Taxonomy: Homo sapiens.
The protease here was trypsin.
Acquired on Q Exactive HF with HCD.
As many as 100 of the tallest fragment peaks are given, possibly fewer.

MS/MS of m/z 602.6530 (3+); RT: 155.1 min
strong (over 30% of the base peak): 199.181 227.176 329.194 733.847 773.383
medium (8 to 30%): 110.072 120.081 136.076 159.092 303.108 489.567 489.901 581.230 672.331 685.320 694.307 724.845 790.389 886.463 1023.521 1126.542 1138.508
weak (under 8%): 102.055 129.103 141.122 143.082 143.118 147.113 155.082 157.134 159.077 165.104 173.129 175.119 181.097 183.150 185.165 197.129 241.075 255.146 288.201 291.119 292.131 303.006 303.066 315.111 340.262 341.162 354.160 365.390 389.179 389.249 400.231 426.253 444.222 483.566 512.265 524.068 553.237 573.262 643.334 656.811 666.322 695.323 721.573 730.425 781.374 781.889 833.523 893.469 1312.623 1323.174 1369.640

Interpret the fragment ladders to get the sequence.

The precursor appears at m/z 602.6530 with charge 3+; its neutral mass is 1804.937 Da.

The y-ion series, read from the C-terminus, with a start of 19.018 (water plus a proton):
y1 175.119: +156.101 = R
y3 329.194: +154.075 = a mass that would fit G + P
y4 444.222: +115.028 = D
y5 573.262: +129.040 = E
y6 672.331: +99.069 = V
y7 773.383: +101.052 = T
y8 886.463: +113.080 = L/I
y9 1023.521: +137.058 = H
y10 1126.542: +103.021 = C
y11 1312.623: +186.081 = W
y12 1369.640: +57.017 = G
What is left from the last y ion to MH+: 436.30 = an open gap

Beginning at a proton (1.007), read the b ions from the N-terminus:
b2 227.176: +226.169 = perhaps L/I + L/I
b3 340.262: +113.086 = L/I

The complement of y 1369.640 lies 97.05 from b 340.262: P

Sequence with mass gaps: {226.169}LPGWCHLTVED{154.075}R. L is written for L/I.

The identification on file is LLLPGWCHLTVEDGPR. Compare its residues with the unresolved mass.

Gap 226.169 -> LL (226.168)
Gap 154.075 -> GP (154.074)
Its calculated mass is 1804.929 Da, and the precursor gives 1804.937.

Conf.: very high, 99%
Fragment matches: imm E = 102.055, imm H = 110.072, int. PG = 155.082, imm W = 159.092, y3 2+ = 165.104, y1 = 175.119, a2 = 199.181, b2 = 227.176, int. CH = 241.075, y2-NH3 = 255.146, y3 = 329.194, b3 = 340.262, int. PGW = 341.162, int. CHL = 354.160, y4 = 444.222, y13 3+ = 489.567, y13 3+ 13C = 489.901, y9 2+ = 512.265, y5 = 573.262, int. PGWCH = 581.230, y11 2+ = 656.811, y6 = 672.331, y12 2+ = 685.320, y13-H2O 2+ = 724.845, y13 2+ = 733.847, y7 = 773.383, y14 2+ = 790.389, y8 = 886.463, y9 = 1023.521, y10 = 1126.542, y11 = 1312.623, y12 = 1369.640